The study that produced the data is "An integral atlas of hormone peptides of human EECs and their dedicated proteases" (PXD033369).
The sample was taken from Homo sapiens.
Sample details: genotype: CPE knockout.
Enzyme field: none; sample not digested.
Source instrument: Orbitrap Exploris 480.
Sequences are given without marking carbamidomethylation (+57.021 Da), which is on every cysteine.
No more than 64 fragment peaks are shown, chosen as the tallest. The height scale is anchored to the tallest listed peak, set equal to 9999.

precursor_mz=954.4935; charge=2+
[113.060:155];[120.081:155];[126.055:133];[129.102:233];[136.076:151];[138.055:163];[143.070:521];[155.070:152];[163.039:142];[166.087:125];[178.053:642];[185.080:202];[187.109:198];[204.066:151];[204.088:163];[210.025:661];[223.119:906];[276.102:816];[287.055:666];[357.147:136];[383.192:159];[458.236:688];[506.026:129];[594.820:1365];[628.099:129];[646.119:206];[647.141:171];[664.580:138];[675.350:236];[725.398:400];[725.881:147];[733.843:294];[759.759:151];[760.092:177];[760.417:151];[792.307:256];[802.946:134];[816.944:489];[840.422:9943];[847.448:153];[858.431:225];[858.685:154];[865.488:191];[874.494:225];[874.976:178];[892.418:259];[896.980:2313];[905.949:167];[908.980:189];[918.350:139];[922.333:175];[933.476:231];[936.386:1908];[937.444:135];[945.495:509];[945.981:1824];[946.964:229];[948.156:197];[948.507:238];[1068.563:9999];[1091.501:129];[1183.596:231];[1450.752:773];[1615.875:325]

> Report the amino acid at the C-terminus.
Cysteine, symbol C.

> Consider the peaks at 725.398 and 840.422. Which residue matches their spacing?
Observed difference: 115.024. Matching residue: aspartate (D). Residue mass: 115.027.

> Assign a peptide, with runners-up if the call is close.
  DVSRPAVDPAANRLGLPC (prob. 99%)

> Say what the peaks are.
a2 187.109, y2 276.102, internal PAVD 383.192, b4 458.236, b13²⁺ 675.350, b7 725.398, y14²⁺ 725.881, b15²⁺ 760.417, b16²⁺ 816.944, b8 840.422, y16²⁺ 847.448, b17²⁺ 865.488, y17²⁺ 896.980, p-H2O²⁺ 945.495, p-NH3²⁺ 945.981, y10 1068.563, y11 1183.596, y14 1450.752, b16-NH3 1615.875

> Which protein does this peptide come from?
Neuropeptide W (NPW, Q8N729), residues 142 to 159.